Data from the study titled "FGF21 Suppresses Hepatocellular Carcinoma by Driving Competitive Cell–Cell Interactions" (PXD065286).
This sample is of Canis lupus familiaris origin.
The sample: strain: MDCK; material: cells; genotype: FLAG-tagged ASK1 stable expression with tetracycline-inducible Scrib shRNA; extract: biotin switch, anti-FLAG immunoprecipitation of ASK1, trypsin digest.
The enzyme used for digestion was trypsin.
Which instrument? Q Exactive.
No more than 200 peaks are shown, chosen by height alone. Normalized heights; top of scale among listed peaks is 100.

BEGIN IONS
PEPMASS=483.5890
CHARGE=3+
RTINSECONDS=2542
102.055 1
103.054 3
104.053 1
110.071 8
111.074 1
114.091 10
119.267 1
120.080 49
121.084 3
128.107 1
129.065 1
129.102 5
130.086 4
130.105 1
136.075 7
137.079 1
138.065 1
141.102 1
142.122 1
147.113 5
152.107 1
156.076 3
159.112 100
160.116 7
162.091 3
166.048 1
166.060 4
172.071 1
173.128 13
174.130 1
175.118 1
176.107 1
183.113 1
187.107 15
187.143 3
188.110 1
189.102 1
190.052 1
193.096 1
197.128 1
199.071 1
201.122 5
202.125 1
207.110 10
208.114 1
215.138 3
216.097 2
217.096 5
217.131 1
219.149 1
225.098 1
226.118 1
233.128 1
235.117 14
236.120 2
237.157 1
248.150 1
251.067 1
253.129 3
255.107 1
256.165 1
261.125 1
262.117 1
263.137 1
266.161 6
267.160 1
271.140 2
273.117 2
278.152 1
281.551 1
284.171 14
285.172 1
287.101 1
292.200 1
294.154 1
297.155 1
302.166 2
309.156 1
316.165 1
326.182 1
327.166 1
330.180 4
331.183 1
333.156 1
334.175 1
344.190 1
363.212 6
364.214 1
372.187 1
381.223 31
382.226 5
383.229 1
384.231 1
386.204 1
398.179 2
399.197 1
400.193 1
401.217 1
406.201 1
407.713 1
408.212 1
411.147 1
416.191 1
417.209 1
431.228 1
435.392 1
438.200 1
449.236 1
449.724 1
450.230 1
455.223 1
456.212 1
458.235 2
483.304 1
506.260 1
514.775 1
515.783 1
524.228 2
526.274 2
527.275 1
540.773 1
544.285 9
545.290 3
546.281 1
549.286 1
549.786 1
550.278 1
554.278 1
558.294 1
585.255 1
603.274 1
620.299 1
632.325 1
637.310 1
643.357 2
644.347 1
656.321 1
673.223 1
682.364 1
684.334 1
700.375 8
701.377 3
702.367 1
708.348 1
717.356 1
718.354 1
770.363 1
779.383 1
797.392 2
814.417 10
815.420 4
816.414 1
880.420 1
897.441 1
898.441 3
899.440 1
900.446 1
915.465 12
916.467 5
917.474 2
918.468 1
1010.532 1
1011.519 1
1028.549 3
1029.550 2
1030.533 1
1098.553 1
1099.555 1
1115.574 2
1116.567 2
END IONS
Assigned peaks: immonium H 110.07; immonium H M+1 111.07; immonium F 120.08; immonium F M+1 121.08; y1-18 129.10; y1-17 130.09; y1-18 M+1 130.11; immonium Y 136.08; immonium Y M+1 137.08; y1 147.11; a2 159.11; a2 M+1 160.12; int. NG 172.07; int. SL-28 173.13; int. SL-28 M+1 174.13; int. SL-18 183.11; b2 187.11; int. LT-28 187.14; b2 M+1 188.11; int. LT-18 197.13; int. SL 201.12; int. SL M+1 202.13; int. LT 215.14; int. TN 216.10; int. PH 235.12; int. PH M+1 236.12; int. TNG-18 255.11; int. VY 263.14; y2-18 266.16; int. NGV 271.14; int. TNG 273.12; y2 284.17; y2 M+1 285.17; b3-18 316.17; b3 334.18; y3-18 363.21; y3-18 M+1 364.21; int. TNGV 372.19; y3 381.22; y3 M+1 382.23; y3 M+2 383.23; y3 M+3 384.23; int. LTNG 386.20; int. YPH 398.18; y7-17(2+) 399.20; y7(2+) 407.71; y7(2+) M+1 408.21; int. GVYP 417.21; y8-18(2+) 449.24; y8-17(2+) 449.72; y8-17(2+) M+1 450.23; y8(2+) 458.24; y9-17(2+) 506.26; y9(2+) 514.78; y4-18 526.27; y4-18 M+1 527.28; y4 544.29; y4 M+1 545.29; y10-18(2+) 549.29; y10-18(2+) M+1 549.79; y10(2+) 558.29; y5 643.36; y6 700.38; y6 M+1 701.38; y7-17 797.39; y7 814.42; y7 M+1 815.42; y8-17 898.44; y8-17 M+1 899.44; y8-17 M+2 900.45; y8 915.47; y8 M+1 916.47; y8 M+2 917.47; y9-18 1010.53; y9-17 1011.52; y9 1028.55; y9 M+1 1029.55; y10-17 1098.55; y10-17 M+1 1099.56; y10 1115.57
First choice: SVFSLTNGVYPHK (99%)
Modifications: none
Chemical formula: C67H101N17O19
Error: -0.5 ppm
Intensity explained: 80%
Bonds covered: 11 of 12
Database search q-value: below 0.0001
Observed mass: 1447.745 Da
Residues the ladder does not order: S1-V2